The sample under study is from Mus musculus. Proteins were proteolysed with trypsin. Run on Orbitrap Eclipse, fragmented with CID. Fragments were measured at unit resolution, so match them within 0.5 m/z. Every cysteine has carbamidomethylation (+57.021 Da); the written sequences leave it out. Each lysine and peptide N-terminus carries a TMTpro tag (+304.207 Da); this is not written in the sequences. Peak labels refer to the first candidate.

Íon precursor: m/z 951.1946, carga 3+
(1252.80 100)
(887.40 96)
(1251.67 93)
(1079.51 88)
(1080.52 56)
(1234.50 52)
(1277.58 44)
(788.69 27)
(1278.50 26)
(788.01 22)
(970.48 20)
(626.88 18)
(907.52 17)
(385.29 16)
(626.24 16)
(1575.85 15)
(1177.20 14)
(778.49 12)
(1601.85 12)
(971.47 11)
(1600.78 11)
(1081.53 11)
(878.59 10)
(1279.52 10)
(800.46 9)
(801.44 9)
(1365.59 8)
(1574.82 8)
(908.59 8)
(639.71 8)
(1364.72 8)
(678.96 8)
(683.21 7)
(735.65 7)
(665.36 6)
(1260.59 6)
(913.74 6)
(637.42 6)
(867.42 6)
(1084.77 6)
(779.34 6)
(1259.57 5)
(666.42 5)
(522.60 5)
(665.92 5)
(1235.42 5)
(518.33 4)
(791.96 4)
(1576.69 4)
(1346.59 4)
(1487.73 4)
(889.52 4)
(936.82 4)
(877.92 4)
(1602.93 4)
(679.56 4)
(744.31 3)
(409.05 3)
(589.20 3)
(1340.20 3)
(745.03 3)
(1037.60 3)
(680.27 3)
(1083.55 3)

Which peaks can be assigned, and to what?
m/z 385.29: y3
m/z 518.33: b2
m/z 626.24: y11++
m/z 665.36: b3
m/z 744.31: b11++
m/z 778.49: b4
m/z 779.34: b4 13C
m/z 788.01: y14++
m/z 791.96: b12-H2O++
m/z 800.46: y6
m/z 887.40: y16++
m/z 889.52: b5-H2O
m/z 907.52: b5
m/z 908.59: b5 13C
m/z 970.48: y8
m/z 971.47: y8 13C
m/z 1037.60: y19++
m/z 1079.51: b7
m/z 1080.52: b7 13C
m/z 1083.55: y9
m/z 1234.50: b20++
m/z 1251.67: y11
m/z 1259.57: b9-H2O
m/z 1260.59: b9-NH3
m/z 1277.58: b9
m/z 1278.50: b9 13C
m/z 1364.72: y12
m/z 1365.59: y12 13C
m/z 1487.73: b11
m/z 1574.82: y14
m/z 1600.78: b12
m/z 1601.85: b12 13C

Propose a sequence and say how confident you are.
VNFLEGDPTPLLPALGLYHDPLR
Confidence: 99%

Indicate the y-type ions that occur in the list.
y3, y6, y8, y9, y11, y12, y14, y16 and y19.